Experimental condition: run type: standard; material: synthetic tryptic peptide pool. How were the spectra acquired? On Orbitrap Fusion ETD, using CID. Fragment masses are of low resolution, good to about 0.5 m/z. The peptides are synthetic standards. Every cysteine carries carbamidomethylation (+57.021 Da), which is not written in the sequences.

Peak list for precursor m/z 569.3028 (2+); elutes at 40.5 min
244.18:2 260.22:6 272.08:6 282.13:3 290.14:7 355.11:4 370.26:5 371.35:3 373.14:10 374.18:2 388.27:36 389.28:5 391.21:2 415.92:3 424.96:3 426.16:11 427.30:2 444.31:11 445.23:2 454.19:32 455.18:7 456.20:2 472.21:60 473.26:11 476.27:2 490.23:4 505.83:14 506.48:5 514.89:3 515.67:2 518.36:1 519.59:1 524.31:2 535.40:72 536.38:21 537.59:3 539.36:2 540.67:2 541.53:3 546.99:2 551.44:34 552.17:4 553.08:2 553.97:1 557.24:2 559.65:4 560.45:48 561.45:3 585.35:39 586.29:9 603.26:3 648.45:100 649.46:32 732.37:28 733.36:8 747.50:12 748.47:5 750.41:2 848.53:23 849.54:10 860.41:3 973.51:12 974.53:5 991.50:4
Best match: ECTVLFQIK
Confidence: 99%
Modified residues: only the fixed ones
Formula: C51H84N12O15S
Calculated monoisotopic mass: 1136.5900 Da
Share of listed intensity explained: 76%
Backbone bonds with an ion: 6 of 8
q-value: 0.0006
Neutral mass: 1136.591 Da
Peak annotations: {"y2": 260.22, "b2-H2O": 272.08, "b2": 290.14, "y3-H2O": 370.26, "b3-H2O": 373.14, "b3-H2O isotope": 374.18, "y3": 388.27, "y3 isotope": 389.28, "b3": 391.21, "y7++": 424.96, "b4-H2O": 472.21, "b4-H2O isotope": 473.26, "b4": 490.23, "y4": 535.40, "y4 isotope": 536.38, "precursor-H2O++": 560.45, "b5-H2O": 585.35, "b5-H2O isotope": 586.29, "b5": 603.26, "y5": 648.45, "y5 isotope": 649.46, "b6-H2O": 732.37, "b6-H2O isotope": 733.36, "y6": 747.50, "y6 isotope": 748.47, "b6": 750.41, "y7": 848.53, "y7 isotope": 849.54, "b7-H2O": 860.41, "b8-H2O": 973.51}